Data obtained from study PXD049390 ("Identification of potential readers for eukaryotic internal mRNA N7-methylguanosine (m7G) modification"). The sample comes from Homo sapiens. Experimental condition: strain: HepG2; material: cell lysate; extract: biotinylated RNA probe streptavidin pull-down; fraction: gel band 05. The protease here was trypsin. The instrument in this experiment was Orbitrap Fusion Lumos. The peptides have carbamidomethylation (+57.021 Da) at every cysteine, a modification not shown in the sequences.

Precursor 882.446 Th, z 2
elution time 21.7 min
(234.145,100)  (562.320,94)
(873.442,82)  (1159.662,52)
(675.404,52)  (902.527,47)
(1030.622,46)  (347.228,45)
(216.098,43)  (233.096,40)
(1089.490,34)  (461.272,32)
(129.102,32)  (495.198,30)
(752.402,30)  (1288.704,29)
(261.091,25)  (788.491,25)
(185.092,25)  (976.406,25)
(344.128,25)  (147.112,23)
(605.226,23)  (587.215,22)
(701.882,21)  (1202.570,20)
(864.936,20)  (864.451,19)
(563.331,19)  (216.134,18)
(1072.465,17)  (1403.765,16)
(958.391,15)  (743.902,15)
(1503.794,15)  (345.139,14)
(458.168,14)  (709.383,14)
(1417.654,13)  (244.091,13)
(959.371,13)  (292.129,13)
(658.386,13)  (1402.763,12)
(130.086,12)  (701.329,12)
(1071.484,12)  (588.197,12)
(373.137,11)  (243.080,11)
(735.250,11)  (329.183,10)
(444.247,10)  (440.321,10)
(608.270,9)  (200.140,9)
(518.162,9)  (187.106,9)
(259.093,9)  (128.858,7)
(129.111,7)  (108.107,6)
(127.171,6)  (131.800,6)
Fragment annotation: y2 at 234.145 | y5 at 562.320 | precursor-H2O^2 at 873.442 | y10 at 1159.662 | y6 at 675.404 | y8 at 902.527 | y9 at 1030.622 | y3 at 347.228 | internal-TN at 216.098 | a2 at 233.096 | b9 at 1089.490 | y4 at 461.272 | y1-H2O at 129.102 | y13^2 at 752.402 | y11 at 1288.704 | b2 at 261.091 | y7 at 788.491 | b8 at 976.406 | b3-H2O at 344.128 | y1 at 147.112 | b5 at 605.226 | b5-H2O at 587.215 | y12^2 at 701.882 | b10 at 1202.570 | y2-H2O at 216.134 | b9-NH3 at 1072.465 | y12+i at 1403.765 | b8-H2O at 958.391 | y13-NH3^2 at 743.902 | y13 at 1503.794 | internal-TNE at 345.139 | b4-H2O at 458.168 | b12 at 1417.654 | internal-NE at 244.091 | b8-NH3 at 959.371 | y6-NH3 at 658.386 | y12 at 1402.763 | y1-NH3 at 130.086 | b9-H2O at 1071.484 | b5-NH3 at 588.197 | internal-NEE at 373.137 | b2-H2O at 243.080 | internal-ITN at 329.183 | y4-NH3 at 444.247 | internal-EE at 259.093
Peptide call: EMTNEEKNIITNLSK
Estimated probability: 99%
Mods: none; Theoretical neutral mass: 1762.8771 Da; Matched intensity: 84%; Bond coverage: 13 of 14; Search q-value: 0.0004; Source protein: DNA topoisomerase 1 (TOP1, P11387); Position in protein: 285-299; Species: Homo sapiens; Precursor neutral mass: 1762.877 Da; Stretches of unproven order: E1-M2